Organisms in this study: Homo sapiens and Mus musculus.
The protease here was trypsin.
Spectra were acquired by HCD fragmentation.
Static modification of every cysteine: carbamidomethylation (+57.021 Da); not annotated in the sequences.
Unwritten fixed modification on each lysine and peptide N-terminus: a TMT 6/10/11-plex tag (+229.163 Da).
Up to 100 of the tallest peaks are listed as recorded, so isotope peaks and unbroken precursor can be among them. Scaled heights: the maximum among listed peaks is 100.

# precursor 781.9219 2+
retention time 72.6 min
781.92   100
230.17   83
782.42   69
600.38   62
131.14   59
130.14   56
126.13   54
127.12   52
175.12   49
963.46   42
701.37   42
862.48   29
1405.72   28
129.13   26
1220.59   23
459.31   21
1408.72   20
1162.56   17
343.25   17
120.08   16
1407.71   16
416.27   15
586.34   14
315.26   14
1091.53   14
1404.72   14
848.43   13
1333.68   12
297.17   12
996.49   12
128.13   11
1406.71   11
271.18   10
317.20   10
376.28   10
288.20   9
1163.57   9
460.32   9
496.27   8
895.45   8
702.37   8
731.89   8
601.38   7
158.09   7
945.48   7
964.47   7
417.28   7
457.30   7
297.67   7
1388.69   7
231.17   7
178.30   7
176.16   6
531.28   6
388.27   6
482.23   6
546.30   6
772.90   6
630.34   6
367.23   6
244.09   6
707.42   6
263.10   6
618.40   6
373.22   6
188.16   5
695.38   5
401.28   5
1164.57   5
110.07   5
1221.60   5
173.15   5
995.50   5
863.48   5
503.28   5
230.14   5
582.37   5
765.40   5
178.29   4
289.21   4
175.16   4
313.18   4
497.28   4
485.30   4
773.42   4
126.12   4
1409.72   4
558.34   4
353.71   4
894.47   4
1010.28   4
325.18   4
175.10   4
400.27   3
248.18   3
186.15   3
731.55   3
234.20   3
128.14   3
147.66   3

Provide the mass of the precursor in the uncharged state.
1561.829 Da [(m/z − 1.00728) × 2].

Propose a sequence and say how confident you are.
1) LGGEDFDQALLR	0.99

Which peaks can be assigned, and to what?
- 175.12: y1
- 288.20: y2
- 401.28: y3
- 600.38: y5
- 862.48: y7
- 1220.59: y11
- 343.25: b1
- 400.27: b2
- 457.30: b3
- 586.34: b4
- 701.37: b5
- 848.43: b6
- 963.46: b7
- 1091.53: b8
- 1162.56: b9
- 158.09: y1-NH3
- 271.18: y2-NH3
- 315.26: a1
- 558.34: a4
- 781.92: precursor^2+
- 244.09: internal DQ
- 263.10: internal DF
- 313.18: internal QAL
- 120.08: imm F
- 230.17: intact tag
- 126.12: tag reporter
- 126.13: tag reporter
- 127.12: tag reporter
- 128.13: tag reporter
- 129.13: tag reporter
- 130.14: tag reporter
- 131.14: tag reporter
- 231.17: intact tag isotope
- 601.38: y5 isotope
- 702.37: b5 isotope
- 782.42: precursor^2+ isotope
- 863.48: y7 isotope
- 964.47: b7 isotope
- 1163.57: b9 isotope
- 1164.57: b9 2nd isotope
- 1221.60: y11 isotope

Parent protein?
Stress-70 protein, mitochondrial (HSPA9, P38646, Homo sapiens), residues 273 to 284; the same sequence is also encoded elsewhere (other genes: 1).